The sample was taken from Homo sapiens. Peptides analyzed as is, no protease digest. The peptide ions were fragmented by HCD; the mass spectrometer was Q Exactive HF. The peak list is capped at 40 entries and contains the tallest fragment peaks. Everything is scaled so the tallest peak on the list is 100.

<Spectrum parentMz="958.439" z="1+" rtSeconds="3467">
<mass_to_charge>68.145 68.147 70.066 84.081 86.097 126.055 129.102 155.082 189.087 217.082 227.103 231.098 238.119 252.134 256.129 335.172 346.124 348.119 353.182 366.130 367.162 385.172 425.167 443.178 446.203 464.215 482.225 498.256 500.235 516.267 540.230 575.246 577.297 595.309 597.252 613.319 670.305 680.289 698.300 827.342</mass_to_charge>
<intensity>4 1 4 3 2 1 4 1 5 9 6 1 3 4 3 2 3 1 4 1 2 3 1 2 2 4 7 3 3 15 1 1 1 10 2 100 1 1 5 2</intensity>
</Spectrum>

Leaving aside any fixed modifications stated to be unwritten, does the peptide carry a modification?
No.

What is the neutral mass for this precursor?
957.432 Da, where the mass equals 1 times (m/z − 1.00728).

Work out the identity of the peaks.
516.267 [y5]; 613.319 [y6]; 217.082 [b2]; 346.124 [b3]; 443.178 [b4]; 540.230 [b5]; 597.252 [b6]; 698.300 [b7]; 827.342 [b8]; 498.256 [y5-H2O]; 595.309 [y6-H2O]; 425.167 [b4-H2O]; 680.289 [b7-H2O]; 189.087 [a2]; 670.305 [a7]; 155.082 [int(PG)]; 227.103 [int(EP)]; 231.098 [int(TE)]; 238.119 [int(PGT-H2O)]; 252.134 [int(PPG)]; 256.129 [int(PGT)]; 353.182 [int(PPGT)]; 385.172 [int(PGTE)]; 482.225 [int(PPGTE)]; 70.066 [imm. P]; 86.097 [imm. L/I]

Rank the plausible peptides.
SEEPPGTEL
Confidence in the match: very strong

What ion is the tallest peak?
Ion y6 is the peak at m/z 613.319: the last 6 residues (PPGTEL), charge 1+.

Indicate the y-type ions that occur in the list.
y5 and y6.

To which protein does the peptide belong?
Selenocysteine insertion sequence-binding protein 2 (SECISBP2, Q96T21), residues 597 to 605.

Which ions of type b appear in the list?
b2, b3, b4, b5, b6, b7 and b8.